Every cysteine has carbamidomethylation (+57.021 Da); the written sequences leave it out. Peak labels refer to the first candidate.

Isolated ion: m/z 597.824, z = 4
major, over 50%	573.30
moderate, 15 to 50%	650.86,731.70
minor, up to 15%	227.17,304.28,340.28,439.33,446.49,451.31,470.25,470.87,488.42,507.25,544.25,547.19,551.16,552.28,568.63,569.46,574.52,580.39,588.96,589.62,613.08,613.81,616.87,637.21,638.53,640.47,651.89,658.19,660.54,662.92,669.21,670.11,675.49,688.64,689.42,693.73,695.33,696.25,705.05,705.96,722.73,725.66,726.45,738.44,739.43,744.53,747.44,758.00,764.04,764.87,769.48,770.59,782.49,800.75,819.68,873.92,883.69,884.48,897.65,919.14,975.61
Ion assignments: {"304.28": "y2", "705.05": "y12++", "769.48": "y13++", "551.16": "y14+++", "919.14": "y16++", "650.86": "y17+++", "731.70": "y19+++", "764.04": "y20+++", "738.44": "b7", "744.53": "b14++", "739.43": "b7 iso1"}
Peptide matches: {"VPEIIADIEAHGIEILKNEER": 0.99}
Chemical formula: C105H174N28O35
Intensity explained: 25%
Cleavages seen: 9 of 20
Observed mass: 2387.267 Da
Residues whose order the peaks leave open: E3-I4, A6-D7, A10-E14, I15-E19, E20-R21

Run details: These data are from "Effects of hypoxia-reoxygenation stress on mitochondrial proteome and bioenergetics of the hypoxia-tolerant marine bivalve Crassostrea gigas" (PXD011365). The material is from Magallana gigas. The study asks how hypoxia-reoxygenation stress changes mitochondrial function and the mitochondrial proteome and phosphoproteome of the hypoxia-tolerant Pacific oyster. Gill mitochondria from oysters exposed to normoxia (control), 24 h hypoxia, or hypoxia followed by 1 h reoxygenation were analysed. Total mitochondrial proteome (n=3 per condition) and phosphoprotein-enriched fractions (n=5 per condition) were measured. Recorded for this sample: material: gill mitochondria; extract: phosphoprotein-enriched mitochondrial proteins. Proteins were proteolysed with trypsin. Fragment masses are of low resolution, good to about 0.5 m/z.